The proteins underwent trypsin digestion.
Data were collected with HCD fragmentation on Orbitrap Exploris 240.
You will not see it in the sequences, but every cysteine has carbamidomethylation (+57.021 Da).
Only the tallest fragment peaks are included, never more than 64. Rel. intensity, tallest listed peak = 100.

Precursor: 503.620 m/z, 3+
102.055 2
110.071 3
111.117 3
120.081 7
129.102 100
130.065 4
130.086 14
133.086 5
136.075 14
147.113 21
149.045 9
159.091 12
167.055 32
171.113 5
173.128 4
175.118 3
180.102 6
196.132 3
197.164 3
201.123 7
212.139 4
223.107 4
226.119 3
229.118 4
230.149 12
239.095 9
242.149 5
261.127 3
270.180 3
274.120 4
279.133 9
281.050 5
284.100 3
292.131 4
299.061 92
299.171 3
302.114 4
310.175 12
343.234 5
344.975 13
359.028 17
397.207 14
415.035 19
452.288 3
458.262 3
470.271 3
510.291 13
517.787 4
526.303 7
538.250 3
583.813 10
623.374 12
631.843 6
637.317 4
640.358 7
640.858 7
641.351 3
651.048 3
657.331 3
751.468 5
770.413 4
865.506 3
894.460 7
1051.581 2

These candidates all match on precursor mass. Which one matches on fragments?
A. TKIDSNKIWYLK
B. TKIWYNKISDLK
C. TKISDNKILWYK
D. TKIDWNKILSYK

Answer: D
The counts of b and y ions that match are 8 for A, 5 for B, 6 for C and 14 for D.

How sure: 99%
Annotation: y1-H2O (129.102), y1 (147.113), y3 (397.207), imm(Y) (136.075), y1-NH3 (130.086), y4 (510.291), y5 (623.374), b2 (230.149), imm(W) (159.091), y2 (310.175), y9++ (583.813), y10++ isotope (640.858), y10++ (640.358), y8++ (526.303), y10-NH3++ (631.843), b3 (343.234), y6 (751.468), b2-H2O (212.139), y8-NH3++ (517.787), y7 (865.506), b4 (458.262), y8 (1051.581)